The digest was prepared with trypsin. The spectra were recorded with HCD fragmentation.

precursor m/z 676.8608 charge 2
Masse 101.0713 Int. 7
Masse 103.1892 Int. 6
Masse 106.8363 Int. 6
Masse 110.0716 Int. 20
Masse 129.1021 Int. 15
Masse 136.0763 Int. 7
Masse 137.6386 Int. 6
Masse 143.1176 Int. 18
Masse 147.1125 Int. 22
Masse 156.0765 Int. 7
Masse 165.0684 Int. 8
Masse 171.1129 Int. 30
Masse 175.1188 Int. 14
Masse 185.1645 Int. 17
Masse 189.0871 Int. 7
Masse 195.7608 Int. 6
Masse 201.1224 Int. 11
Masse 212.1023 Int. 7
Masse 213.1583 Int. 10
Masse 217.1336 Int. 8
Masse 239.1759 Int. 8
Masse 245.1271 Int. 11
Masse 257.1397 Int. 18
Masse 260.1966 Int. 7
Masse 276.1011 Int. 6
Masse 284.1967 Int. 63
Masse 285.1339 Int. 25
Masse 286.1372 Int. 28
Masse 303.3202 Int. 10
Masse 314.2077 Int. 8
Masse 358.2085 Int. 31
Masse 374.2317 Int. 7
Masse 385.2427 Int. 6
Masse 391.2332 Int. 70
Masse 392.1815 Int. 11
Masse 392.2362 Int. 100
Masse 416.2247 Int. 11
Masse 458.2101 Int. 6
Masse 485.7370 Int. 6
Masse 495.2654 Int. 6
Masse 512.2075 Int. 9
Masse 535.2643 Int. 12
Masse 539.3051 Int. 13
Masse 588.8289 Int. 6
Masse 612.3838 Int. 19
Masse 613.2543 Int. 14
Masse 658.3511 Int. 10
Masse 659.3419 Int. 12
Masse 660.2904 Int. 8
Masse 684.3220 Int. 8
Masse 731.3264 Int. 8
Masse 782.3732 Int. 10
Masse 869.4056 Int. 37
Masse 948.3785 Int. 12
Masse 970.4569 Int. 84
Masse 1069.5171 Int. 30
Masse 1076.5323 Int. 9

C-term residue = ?
K = lysine.

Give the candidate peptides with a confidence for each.
GILVTSESAHPNK - 0.99

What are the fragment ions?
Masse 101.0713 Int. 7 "n/a"
Masse 103.1892 Int. 6 "n/a"
Masse 106.8363 Int. 6 "n/a"
Masse 110.0716 Int. 20 "Imm-H"
Masse 129.1021 Int. 15 "y1-H2O"
Masse 136.0763 Int. 7 "n/a"
Masse 137.6386 Int. 6 "n/a"
Masse 143.1176 Int. 18 "a2"
Masse 147.1125 Int. 22 "y1"
Masse 156.0765 Int. 7 "n/a"
Masse 165.0684 Int. 8 "n/a"
Masse 171.1129 Int. 30 "b2"
Masse 175.1188 Int. 14 "n/a"
Masse 185.1645 Int. 17 "n/a"
Masse 189.0871 Int. 7 "n/a"
Masse 195.7608 Int. 6 "n/a"
Masse 201.1224 Int. 11 "n/a"
Masse 212.1023 Int. 7 "n/a"
Masse 213.1583 Int. 10 "n/a"
Masse 217.1336 Int. 8 "n/a"
Masse 239.1759 Int. 8 "n/a"
Masse 245.1271 Int. 11 "n/a"
Masse 257.1397 Int. 18 "n/a"
Masse 260.1966 Int. 7 "n/a"
Masse 276.1011 Int. 6 "n/a"
Masse 284.1967 Int. 63 "b3"
Masse 285.1339 Int. 25 "n/a"
Masse 286.1372 Int. 28 "n/a"
Masse 303.3202 Int. 10 "n/a"
Masse 314.2077 Int. 8 "internal LVT"
Masse 358.2085 Int. 31 "y3"
Masse 374.2317 Int. 7 "n/a"
Masse 385.2427 Int. 6 "n/a"
Masse 391.2332 Int. 70 "n/a"
Masse 392.1815 Int. 11 "n/a"
Masse 392.2362 Int. 100 "n/a"
Masse 416.2247 Int. 11 "n/a"
Masse 458.2101 Int. 6 "n/a"
Masse 485.7370 Int. 6 "y9 2+"
Masse 495.2654 Int. 6 "y4"
Masse 512.2075 Int. 9 "n/a"
Masse 535.2643 Int. 12 "y10 2+"
Masse 539.3051 Int. 13 "n/a"
Masse 588.8289 Int. 6 "n/a"
Masse 612.3838 Int. 19 "n/a"
Masse 613.2543 Int. 14 "n/a"
Masse 658.3511 Int. 10 "n/a"
Masse 659.3419 Int. 12 "n/a"
Masse 660.2904 Int. 8 "n/a"
Masse 684.3220 Int. 8 "n/a"
Masse 731.3264 Int. 8 "n/a"
Masse 782.3732 Int. 10 "y7"
Masse 869.4056 Int. 37 "y8"
Masse 948.3785 Int. 12 "n/a"
Masse 970.4569 Int. 84 "y9"
Masse 1069.5171 Int. 30 "y10"
Masse 1076.5323 Int. 9 "n/a"

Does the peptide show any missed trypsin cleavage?
No missed sites.

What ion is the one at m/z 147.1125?
What appears at m/z 147.1125 is y1, namely the last residue (K), charge 1+.

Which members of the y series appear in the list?
y1, y3, y4, y7, y8, y9 and y10.